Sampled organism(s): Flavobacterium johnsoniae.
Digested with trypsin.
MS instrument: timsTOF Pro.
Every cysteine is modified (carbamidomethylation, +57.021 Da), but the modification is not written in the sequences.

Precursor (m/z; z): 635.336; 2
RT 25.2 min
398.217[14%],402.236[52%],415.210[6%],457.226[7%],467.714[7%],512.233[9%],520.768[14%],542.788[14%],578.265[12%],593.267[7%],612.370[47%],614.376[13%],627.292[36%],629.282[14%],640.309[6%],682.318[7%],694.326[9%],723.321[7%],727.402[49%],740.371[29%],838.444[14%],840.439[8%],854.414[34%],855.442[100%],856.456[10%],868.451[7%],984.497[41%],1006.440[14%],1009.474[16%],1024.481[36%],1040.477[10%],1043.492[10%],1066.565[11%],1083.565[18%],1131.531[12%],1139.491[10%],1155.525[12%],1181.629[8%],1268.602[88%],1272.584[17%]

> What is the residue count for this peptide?
Residue count: 12.

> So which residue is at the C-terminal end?
Lysine, K.

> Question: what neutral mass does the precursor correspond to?
1268.657 Da, where the mass equals 2 times (m/z − 1.00728).

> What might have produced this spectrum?
SVVEQDPLPGTK, probability 99%

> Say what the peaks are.
402.236 y4, 612.370 y6, 727.402 y7, 838.444 y8-NH3, 840.439 a8, 855.442 y8, 868.451 b8, 984.497 y9, 1083.565 y10